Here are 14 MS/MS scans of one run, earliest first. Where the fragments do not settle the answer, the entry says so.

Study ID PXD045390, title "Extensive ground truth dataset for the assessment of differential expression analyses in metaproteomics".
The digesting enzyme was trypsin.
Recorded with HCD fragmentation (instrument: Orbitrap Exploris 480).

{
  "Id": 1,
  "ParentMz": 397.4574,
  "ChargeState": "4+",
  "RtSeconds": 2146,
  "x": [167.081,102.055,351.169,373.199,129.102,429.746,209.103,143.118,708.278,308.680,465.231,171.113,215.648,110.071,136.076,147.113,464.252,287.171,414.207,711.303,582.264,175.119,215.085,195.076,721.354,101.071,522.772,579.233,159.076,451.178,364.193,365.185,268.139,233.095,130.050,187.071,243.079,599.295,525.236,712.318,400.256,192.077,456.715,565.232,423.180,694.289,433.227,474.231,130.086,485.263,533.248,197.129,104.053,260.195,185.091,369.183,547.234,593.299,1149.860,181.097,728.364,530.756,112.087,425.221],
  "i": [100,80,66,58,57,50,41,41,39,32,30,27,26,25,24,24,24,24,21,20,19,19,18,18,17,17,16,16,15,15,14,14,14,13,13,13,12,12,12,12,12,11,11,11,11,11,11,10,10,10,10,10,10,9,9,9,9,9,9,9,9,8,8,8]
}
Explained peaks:
101.071: a1
102.055: imm E
112.087: imm R-NH3
175.119: y1
215.648: y3^2
268.139: b2-NH3
308.680: y5^2
364.193: y6-H2O^2
373.199: y6^2
414.207: b3
429.746: y7^2
485.263: y8-H2O^2
522.772: y9^2
525.236: b4-NH3
582.264: b5-NH3
599.295: b5
711.303: b6-NH3
728.364: y6-NH3
Peptide: QREQGEIEGEVRR picked at isotope +1
Conf.: 0.99
Next best: none found
Cleavages seen: 8 of 12

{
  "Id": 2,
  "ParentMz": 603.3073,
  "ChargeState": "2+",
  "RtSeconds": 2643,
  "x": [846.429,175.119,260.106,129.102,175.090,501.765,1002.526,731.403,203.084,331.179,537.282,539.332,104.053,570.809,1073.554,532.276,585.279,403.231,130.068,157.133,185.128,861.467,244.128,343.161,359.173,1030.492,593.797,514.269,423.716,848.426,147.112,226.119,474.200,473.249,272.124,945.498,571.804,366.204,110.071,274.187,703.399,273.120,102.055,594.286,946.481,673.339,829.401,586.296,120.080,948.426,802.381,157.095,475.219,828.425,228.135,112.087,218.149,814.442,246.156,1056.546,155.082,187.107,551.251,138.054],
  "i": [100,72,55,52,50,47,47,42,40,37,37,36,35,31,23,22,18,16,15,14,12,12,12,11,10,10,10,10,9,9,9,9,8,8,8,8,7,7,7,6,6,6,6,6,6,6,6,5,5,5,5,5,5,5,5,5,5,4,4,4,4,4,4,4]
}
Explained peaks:
102.055: imm E
104.053: imm M
112.087: imm R-NH3
129.102: internal-GV-CO
157.095: internal-GV
175.090: a2
175.119: y1
203.084: b2
228.135: internal-AGV
244.128: internal-DK
260.106: b3
272.124: internal-GVD
273.120: y2-NH3
331.179: a4
343.161: internal-AGVD
359.173: b4
366.204: y6^2
403.231: y3
423.716: y7^2
473.249: y8^2
474.200: b5
501.765: y9^2
514.269: y4-H2O
532.276: y4
537.282: y10^2
585.279: b6-NH3
593.797: precursor-H2O^2
594.286: precursor-NH3^2
673.339: b7
731.403: y6
802.381: b8
828.425: y7-H2O
829.401: y7-NH3
846.429: y7
945.498: y8
1002.526: y9
1030.492: b10
1056.546: y10-NH3
1073.554: y10
Peptide: MAGVDKAEIDR picked at isotope +1
Conf.: 0.99
Next best: none found
Cleavages seen: 8 of 10

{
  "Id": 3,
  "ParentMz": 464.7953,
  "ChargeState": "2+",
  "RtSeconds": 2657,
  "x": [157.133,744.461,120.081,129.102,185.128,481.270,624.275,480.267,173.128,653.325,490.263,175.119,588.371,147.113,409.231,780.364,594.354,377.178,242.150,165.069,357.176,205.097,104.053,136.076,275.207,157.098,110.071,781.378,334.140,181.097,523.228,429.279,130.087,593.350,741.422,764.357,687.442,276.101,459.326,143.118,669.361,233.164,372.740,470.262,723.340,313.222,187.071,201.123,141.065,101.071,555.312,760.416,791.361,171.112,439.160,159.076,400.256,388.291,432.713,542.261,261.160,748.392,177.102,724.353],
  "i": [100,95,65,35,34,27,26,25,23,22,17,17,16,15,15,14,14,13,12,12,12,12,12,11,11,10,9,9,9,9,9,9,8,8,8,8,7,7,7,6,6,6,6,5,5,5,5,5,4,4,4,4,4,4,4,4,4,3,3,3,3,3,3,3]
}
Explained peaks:
129.102: y1-H2O
130.087: y1-NH3
147.113: y1
157.133: a2
185.128: b2
242.150: b3
275.207: y2
313.222: internal-AIK
357.176: internal-GVEA
372.740: y7^2
388.291: y3
429.279: y8^2
459.326: y4
470.262: b5
588.371: y5
687.442: y6
744.461: y7
Peptide: ALGVEAIKK
Conf.: 0.99
Next best: none found
Cleavages seen: 8 of 8 | Specificity: one end was not made by the enzyme

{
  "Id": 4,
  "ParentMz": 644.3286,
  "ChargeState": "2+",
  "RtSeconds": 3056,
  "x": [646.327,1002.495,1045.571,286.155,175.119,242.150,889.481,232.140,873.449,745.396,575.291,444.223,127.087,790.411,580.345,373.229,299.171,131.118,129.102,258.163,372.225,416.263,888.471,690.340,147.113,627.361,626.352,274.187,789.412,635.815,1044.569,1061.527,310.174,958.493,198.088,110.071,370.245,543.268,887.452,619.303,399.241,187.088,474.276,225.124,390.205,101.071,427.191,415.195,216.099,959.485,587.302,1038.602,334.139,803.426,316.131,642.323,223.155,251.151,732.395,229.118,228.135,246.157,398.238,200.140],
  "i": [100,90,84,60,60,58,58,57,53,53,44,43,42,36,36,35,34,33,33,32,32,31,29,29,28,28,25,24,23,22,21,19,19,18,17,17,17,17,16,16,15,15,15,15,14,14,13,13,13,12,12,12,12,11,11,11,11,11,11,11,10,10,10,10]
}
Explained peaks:
101.071: imm Q
175.119: y1
228.135: internal-VAG
258.163: a2
286.155: b2
299.171: internal-QVA
390.205: y3
415.195: b3
575.291: y5
635.815: precursor-NH3^2
642.323: b5
646.327: y6
745.396: y7
873.449: y8
1002.495: y9
Peptide: VWEQVAGQSQR
Conf.: 0.99
Next best: none found
Cleavages seen: 7 of 10

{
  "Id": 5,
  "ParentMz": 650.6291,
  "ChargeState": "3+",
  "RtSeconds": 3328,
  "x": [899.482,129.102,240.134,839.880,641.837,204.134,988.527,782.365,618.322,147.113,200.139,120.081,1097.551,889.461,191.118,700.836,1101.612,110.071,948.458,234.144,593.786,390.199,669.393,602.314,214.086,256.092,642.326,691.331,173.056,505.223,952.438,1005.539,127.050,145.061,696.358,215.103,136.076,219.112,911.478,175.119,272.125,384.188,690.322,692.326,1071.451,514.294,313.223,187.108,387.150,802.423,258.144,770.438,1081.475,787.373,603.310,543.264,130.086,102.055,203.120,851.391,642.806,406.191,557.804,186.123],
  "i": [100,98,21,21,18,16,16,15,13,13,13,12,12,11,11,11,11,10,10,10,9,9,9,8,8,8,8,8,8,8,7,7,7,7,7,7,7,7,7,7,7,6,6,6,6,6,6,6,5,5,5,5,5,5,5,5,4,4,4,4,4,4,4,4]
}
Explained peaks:
110.071: imm H
129.102: y1-H2O
130.086: y1-NH3
136.076: imm Y
145.061: a2
147.113: y1
173.056: b2
234.144: y2
272.125: b3
387.150: b4
406.191: y4
543.264: y11^2
593.786: y12^2
602.314: y6
692.326: y14-NH3^2
700.836: y14^2
782.365: y15^2
839.880: y16^2
948.458: y10
Peptide: GDVDYVN[Deamidated]THGTSTPVGDSK
Conf.: 0.95
Next best: none found
Cleavages seen: 11 of 18

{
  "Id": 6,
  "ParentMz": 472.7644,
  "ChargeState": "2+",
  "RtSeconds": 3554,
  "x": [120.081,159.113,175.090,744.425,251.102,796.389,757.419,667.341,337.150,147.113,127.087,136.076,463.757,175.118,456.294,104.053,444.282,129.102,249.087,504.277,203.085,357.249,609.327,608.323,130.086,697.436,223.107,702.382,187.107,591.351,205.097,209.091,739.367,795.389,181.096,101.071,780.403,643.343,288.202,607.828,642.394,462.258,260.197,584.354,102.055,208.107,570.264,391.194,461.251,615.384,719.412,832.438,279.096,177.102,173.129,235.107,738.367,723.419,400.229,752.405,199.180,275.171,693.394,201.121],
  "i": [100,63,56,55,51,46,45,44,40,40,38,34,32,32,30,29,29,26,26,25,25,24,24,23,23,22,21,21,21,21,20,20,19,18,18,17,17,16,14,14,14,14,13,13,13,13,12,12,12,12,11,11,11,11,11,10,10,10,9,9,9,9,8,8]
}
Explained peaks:
101.071: a1
120.081: imm F
129.102: y1-H2O
130.086: y1-NH3
147.113: y1
208.107: b2-H2O
209.091: b2-NH3
260.197: y2
337.150: b3-NH3
357.249: y3
444.282: y4
463.757: precursor-H2O^2
570.264: b5-H2O
591.351: y5
702.382: y6-NH3
719.412: y6
780.403: b7-H2O
Peptide: QPQFSPLK
Conf.: 0.90
Next best: none found
Cleavages seen: 6 of 7

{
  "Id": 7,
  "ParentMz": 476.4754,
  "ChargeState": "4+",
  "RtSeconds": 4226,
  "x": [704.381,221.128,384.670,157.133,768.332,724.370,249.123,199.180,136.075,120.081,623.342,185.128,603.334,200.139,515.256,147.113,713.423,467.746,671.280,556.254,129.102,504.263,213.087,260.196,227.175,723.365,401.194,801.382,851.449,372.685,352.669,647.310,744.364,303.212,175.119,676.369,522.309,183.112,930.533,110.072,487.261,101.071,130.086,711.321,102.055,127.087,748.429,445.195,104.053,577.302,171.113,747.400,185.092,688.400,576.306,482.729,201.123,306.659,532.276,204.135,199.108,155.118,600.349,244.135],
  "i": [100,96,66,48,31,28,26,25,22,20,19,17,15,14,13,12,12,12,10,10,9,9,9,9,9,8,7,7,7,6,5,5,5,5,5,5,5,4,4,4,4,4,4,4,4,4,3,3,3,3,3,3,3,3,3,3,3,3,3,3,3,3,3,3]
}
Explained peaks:
104.053: imm M
110.072: imm H
136.075: imm Y
175.119: y1
200.139: a2
303.212: y2
372.685: y6^2
401.194: y7^2
482.729: y8^2
515.256: y4-NH3
532.276: y4
647.310: y5
744.364: y6
801.382: y7
Peptide: NLMDHIDVYGPDNDKR picked at isotope +1
Conf.: 0.80
Next best: N[Deamidated]LMDHIDVYGPDNDKR (prob. 0.05)
The extra dalton could be deamidation or an isotope peak.

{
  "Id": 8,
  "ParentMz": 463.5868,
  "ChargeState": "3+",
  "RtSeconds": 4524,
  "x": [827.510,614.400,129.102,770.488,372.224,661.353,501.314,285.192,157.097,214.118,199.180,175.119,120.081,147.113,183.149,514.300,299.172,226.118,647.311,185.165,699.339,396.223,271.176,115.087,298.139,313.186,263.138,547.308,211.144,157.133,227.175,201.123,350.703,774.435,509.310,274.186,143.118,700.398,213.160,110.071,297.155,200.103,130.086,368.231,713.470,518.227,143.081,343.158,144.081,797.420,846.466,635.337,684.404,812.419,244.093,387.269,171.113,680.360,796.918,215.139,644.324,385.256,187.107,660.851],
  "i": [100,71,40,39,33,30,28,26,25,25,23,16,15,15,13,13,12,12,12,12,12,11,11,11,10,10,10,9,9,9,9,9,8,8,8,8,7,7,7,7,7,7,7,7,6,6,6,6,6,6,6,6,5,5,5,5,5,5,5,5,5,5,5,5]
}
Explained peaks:
129.102: y1-H2O
130.086: y1-NH3
147.113: y1
244.093: b3
343.158: b4
547.308: y5
644.324: y6-NH3
661.353: y6
774.435: y7
Peptide: AGDVVTALNGETIK picked at isotope +1
Conf.: 0.90
Next best: none found
Cleavages seen: 6 of 13

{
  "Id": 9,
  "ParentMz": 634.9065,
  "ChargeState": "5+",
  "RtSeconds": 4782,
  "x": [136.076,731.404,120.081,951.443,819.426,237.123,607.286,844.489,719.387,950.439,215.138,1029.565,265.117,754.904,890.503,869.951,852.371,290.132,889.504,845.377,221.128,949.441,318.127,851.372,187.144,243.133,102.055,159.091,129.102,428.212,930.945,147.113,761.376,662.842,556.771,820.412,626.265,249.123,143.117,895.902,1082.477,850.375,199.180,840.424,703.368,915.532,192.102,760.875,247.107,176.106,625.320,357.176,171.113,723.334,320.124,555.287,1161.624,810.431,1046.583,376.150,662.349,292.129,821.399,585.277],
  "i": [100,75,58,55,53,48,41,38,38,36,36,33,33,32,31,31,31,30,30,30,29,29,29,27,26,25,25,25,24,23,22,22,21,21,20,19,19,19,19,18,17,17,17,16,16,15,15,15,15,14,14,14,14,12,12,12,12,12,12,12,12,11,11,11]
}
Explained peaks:
102.055: imm E
120.081: imm F
129.102: y1-H2O
136.076: imm Y
147.113: y1
221.128: a2
249.123: b2
625.320: y12^2
662.349: b6
703.368: y14^2
760.875: y15^2
761.376: y8
930.945: y18^2
Peptide: FTLDGKDYQLEPNEN[Deamidated]GVTHLHGGSDNIAK
Conf.: 0.85
Next best: none found
Cleavages seen: 8 of 28

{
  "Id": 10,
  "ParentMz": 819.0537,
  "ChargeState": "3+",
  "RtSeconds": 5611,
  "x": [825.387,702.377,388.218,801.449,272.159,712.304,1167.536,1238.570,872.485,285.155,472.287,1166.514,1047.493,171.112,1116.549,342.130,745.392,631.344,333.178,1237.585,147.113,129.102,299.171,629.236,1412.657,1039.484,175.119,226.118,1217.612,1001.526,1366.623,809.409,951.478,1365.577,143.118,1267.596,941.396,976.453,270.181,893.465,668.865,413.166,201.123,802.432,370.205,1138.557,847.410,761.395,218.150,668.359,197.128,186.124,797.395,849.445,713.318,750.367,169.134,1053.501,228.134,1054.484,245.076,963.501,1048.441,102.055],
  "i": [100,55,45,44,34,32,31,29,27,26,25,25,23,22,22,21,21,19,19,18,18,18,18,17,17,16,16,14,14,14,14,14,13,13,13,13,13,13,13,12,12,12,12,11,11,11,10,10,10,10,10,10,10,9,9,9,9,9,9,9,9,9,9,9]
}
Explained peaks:
102.055: imm E
129.102: y1-H2O
147.113: y1
201.123: y2-NH3
218.150: y2
285.155: internal-VAN
299.171: internal-NAI
333.178: y3
342.130: internal-PDE
413.166: internal-PDEA
629.236: internal-PDEATD
631.344: y6
702.377: y7
712.304: b6
761.395: b7-CH4SO
797.395: a7
801.449: y8
825.387: b7
872.485: y9
1001.526: y10
1116.549: y11
1166.514: b10
1217.612: y12
Peptide: AHNEM[Oxidation]LLPDEATDEAVANAIDAK picked at isotope +1
Conf.: 0.99
Next best: none found
Cleavages seen: 13 of 22

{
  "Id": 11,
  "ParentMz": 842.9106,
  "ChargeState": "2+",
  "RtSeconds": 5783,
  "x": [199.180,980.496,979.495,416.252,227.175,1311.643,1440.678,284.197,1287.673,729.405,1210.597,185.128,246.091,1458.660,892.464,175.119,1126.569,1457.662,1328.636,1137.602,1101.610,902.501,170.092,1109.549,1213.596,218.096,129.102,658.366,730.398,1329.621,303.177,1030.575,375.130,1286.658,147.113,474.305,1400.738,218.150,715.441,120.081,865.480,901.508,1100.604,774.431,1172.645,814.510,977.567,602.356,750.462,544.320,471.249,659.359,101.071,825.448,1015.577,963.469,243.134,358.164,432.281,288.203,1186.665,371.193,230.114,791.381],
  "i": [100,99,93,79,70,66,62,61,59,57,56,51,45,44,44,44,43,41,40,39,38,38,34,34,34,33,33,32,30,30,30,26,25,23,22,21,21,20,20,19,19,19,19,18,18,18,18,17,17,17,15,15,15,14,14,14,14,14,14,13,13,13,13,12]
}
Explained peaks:
101.071: imm Q
120.081: imm F
175.119: y1
199.180: a2
227.175: b2
303.177: y3
358.164: internal-LED
471.249: b4
544.320: y5
658.366: y6
729.405: y7
892.464: y8
979.495: y9
980.496: y9 isotope
1109.549: y10-NH3
1126.569: y10
1213.596: y11
1328.636: y12
1457.662: y13
1458.660: y13 isotope
Peptide: LLEDSFSYANQLGAR picked at isotope +1
Conf.: 0.65
Next best: none found

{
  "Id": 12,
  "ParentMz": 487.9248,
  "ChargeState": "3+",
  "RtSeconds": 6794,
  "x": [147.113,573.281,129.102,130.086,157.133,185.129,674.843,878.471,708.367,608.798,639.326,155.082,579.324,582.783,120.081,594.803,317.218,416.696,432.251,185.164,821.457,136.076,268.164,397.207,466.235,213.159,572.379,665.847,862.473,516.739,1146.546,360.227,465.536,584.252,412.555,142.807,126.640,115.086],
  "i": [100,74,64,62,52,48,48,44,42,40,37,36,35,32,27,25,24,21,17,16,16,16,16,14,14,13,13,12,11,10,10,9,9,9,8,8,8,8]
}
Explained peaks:
129.102: y1-H2O
130.086: y1-NH3
147.113: y1
157.133: a2
185.129: b2
317.218: y3
582.783: y11^2
639.326: y12^2
674.843: y13^2
1146.546: y11-H2O
Peptide: LALPNVGEVVDAVK and a calcium ion in place of two protons (+37.947 Da), position not fixed by the fragments
Conf.: 0.40
Next best: none found

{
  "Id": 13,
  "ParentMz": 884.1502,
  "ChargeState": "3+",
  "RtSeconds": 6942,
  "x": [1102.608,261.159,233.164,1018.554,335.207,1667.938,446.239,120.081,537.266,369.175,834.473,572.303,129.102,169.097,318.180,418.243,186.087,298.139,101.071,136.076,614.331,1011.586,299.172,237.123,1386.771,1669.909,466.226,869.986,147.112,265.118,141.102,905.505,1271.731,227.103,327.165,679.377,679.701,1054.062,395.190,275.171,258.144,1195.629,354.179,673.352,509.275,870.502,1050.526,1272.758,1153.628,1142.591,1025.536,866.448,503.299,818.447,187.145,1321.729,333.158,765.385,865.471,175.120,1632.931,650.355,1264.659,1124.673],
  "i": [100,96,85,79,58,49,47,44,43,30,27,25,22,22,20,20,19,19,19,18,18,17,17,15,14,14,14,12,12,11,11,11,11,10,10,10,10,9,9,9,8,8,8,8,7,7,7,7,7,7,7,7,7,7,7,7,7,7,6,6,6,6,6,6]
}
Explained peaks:
101.071: imm Q
120.081: imm F
129.102: y1-H2O
141.102: internal-PA-CO
147.112: y1
169.097: internal-PA
186.087: internal-GQ
227.103: internal-PE
233.164: a2
258.144: y2-NH3
261.159: b2
275.171: y2
298.139: internal-APE
299.172: internal-LGQ
318.180: b3
354.179: internal-GQPA
369.175: internal-APEA
395.190: internal-PAPE
418.243: a4
446.239: b4
466.226: internal-PAPEA
537.266: internal-PAPEAA
572.303: y5
614.331: b6
673.352: y6
834.473: y15^2
865.471: y8-H2O
866.448: y8-NH3
869.986: y16^2
905.505: y17^2
1011.586: y9
1018.554: y19^2
1054.062: y20^2
1102.608: y21^2
1124.673: y10
1271.731: y11
1386.771: y12
1667.938: y15
Peptide: FLGQPAPEAAPAIDFIKPLTPAEQK picked at isotope +1
Conf.: 0.99
Next best: none found
Cleavages seen: 16 of 24 | Source protein: Cell envelope protein (RL3058, Q1MES9)

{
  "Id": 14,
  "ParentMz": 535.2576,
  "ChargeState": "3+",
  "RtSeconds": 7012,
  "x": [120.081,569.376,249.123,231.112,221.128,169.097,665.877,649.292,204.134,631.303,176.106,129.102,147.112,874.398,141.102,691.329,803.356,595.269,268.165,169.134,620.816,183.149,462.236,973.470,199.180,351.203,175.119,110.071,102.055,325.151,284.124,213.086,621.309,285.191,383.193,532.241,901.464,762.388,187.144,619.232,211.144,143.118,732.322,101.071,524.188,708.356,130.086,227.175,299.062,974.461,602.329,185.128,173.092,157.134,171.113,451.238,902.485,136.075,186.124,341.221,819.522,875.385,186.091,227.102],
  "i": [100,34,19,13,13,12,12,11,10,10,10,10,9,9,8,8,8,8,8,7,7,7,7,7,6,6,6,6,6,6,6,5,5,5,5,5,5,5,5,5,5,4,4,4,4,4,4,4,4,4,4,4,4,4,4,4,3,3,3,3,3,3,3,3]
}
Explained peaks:
102.055: imm E
120.081: imm F
129.102: y1-H2O
130.086: y1-NH3
141.102: internal-PA-CO
143.118: internal-AV-CO
147.112: y1
157.134: internal-AI-CO
169.097: internal-PA
171.113: internal-AV
176.106: y3^2
185.128: internal-AI
186.124: y2-H2O
204.134: y2
213.086: internal-DP
221.128: a2
231.112: b2-H2O
249.123: b2
268.165: internal-PAV
284.124: internal-DPA
341.221: internal-AVVA
351.203: y3
383.193: internal-DPAV
462.236: y4-H2O
532.241: b5
619.232: y5
620.816: y12^2
631.303: b6
732.322: y6
803.356: y7
874.398: y8
973.470: y9
Peptide: FTDPAVVAAIDEFGK + an aluminium ion in place of three protons (+23.958 Da) (site open)
Conf.: 0.90
Next best: none found